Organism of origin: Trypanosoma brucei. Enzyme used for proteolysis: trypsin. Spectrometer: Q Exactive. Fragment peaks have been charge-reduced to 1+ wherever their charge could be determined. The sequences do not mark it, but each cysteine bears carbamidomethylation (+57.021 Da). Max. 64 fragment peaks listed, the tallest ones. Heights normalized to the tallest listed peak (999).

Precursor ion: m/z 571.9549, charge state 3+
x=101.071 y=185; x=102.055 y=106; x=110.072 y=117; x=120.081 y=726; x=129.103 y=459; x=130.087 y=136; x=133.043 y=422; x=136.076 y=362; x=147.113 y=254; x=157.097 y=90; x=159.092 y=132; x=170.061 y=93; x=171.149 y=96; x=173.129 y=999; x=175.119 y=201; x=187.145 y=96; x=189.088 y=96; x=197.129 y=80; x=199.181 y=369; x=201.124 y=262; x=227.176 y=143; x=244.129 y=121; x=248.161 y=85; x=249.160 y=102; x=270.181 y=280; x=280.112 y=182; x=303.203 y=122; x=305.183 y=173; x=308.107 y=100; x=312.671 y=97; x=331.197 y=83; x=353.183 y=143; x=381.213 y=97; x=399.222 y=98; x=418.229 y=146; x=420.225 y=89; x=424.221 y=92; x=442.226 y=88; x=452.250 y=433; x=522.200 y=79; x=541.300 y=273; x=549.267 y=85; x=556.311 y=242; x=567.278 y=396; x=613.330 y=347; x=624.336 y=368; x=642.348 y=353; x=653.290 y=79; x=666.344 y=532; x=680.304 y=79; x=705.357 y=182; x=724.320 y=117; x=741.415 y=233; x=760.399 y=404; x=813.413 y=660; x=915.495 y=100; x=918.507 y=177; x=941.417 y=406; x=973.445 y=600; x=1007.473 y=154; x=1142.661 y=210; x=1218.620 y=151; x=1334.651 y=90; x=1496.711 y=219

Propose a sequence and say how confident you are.
  KDPTVTVCFVDFGTK (confidence 0.99)

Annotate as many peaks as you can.
| m/z | ion |
|---|---|
| 147.113 | y1 +K |
| 248.161 | y2 +T |
| 305.183 | y3 +G |
| 452.250 | y4 +F |
| 567.278 | y5 +D |
| 666.344 | y6 +V |
| 813.413 | y7 +F |
| 973.445 | y8 +C |
| 244.129 | b2 +KD |
| 442.226 | b4 +PT |
| 541.300 | b5 +V |
| 642.348 | b6 +T |
| 741.415 | b7 +V |
| 129.103 | y1-H2O |
| 130.087 | y1-NH3 |
| 549.267 | y5-H2O |
| 424.221 | b4-H2O |
| 624.336 | b6-H2O |
| 312.671 | b6-H2O^2 |
| 399.222 | internal PTVT |
| 522.200 | internal CFVD |
| 120.081 | F immonium |
| 133.043 | C(cam) immonium |

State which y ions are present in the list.
y1, y2, y3, y4, y5, y6, y7 and y8.